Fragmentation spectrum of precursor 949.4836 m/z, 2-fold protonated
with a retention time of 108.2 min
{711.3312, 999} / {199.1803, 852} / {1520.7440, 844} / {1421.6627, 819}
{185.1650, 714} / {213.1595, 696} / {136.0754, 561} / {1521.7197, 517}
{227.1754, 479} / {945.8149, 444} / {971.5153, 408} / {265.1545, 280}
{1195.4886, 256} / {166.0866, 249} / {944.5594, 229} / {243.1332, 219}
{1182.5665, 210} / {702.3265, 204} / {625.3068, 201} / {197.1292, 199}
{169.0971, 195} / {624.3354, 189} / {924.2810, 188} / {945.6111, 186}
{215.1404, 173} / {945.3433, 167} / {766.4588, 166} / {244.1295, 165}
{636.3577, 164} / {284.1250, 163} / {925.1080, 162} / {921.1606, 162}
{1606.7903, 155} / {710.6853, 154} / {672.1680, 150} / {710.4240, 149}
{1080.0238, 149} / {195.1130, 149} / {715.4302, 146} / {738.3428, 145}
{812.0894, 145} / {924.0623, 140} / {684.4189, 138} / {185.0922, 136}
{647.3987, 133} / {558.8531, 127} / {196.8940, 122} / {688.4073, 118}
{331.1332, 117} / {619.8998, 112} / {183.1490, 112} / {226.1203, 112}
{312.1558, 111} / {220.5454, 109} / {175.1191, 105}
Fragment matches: y1 +F (166.09) | y2 +V (265.15) | b2 +LL (227.18) | b6 (688.41) | b9 +PAD (971.52) | b11^2+ +YD (625.31) | b13 +DG (1421.66) | b13^2+ (711.33) | b14 +V (1520.74) | b13-H2O^2+ (702.33) | a2 (199.18) | internal PA (169.10) | internal VL-CO (185.17) | internal VL (213.16) | internal PAD (284.13) | immonium Y (136.08)
Proposed peptide: LLGFEKPADYDDGVLVF (99%)
Theoretical neutral mass: 1896.9509 Da | Precursor error: +0.9 ppm | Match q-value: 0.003 | Protein: phosphoglycerate mutase (2,3-diphosphoglycerate-independent) (GL50803_008822, A8BJ46) | Protein positions: 573-589 | Protein's organism: Giardia intestinalis | Termini: one end was not made by the enzyme

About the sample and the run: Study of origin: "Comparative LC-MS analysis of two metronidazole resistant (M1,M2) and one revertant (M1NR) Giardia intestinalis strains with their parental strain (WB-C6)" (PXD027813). Species of origin: Giardia lamblia ATCC 50803. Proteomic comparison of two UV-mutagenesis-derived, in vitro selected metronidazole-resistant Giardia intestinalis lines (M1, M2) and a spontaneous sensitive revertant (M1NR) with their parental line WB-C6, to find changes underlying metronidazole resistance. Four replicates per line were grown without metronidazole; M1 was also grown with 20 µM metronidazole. Conditions of this sample: material: trophozoite cells; medium: TYI-S-33; strain: WB-C6; genotype: parental, metronidazole sensitive. The proteins had been digested by trypsin. Acquired on Q Exactive Plus with HCD.